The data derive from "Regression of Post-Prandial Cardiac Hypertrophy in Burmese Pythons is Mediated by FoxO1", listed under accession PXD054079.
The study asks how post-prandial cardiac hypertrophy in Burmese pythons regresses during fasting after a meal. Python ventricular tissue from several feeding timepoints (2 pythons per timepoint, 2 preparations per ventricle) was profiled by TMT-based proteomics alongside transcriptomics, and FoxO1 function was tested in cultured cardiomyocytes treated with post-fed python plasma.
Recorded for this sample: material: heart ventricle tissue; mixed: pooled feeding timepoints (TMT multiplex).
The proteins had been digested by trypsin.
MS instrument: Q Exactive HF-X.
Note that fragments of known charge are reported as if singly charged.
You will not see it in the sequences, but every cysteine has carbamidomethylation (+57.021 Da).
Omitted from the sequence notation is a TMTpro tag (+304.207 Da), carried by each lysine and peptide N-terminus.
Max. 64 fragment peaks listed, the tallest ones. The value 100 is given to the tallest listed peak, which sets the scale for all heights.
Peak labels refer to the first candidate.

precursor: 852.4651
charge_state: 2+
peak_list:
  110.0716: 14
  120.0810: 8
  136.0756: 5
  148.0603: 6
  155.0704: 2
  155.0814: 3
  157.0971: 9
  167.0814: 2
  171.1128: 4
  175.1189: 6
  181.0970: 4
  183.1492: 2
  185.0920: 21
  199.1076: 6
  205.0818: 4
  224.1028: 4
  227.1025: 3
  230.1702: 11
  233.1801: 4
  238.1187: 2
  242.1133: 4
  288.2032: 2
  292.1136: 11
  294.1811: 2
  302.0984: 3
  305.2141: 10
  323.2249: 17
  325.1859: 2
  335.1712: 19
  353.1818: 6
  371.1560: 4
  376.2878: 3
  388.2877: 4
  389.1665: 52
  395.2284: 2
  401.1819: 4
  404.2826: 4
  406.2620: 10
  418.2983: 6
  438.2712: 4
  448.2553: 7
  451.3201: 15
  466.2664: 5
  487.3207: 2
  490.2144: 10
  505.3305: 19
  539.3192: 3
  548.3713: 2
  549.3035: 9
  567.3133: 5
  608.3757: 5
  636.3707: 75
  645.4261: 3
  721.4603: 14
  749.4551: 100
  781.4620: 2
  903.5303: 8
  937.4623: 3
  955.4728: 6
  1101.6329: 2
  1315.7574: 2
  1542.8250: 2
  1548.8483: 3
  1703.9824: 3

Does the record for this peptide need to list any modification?
No modifications to list.

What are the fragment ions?
148.0603,y1 +E
205.0818,y2 +G
292.1136,y3 +S
389.1665,y4 +P
490.2144,y5 +T
955.4728,y10
406.2620,b1 +T
505.3305,b2 +V
636.3707,b3 +M
749.4551,b4 +I
903.5303,b6 +PG
1101.6329,b8 +PT
1315.7574,b10 +LT
371.1560,y4-H2O
937.4623,y10-H2O
487.3207,b2-H2O
608.3757,a3
721.4603,a4
155.0814,int(PG)
157.0971,int(PS-CO)
167.0814,int(PS-H2O)
171.1128,int(PT-CO)
181.0970,int(PT-H2O)
185.0920,int(PS)
199.1076,int(PT)
224.1028,int(PSG-H2O)
242.1133,int(PSG)
353.1818,int(PGPT)
466.2664,int(PGPTL)
567.3133,int(PGPTLT)
305.2141,cleaved tag

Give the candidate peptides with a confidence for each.
TVMIPGPTLTPSGE [0.99]

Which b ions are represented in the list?
b1, b2, b3, b4, b6, b8 and b10.

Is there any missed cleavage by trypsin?
Missed cleavages: none.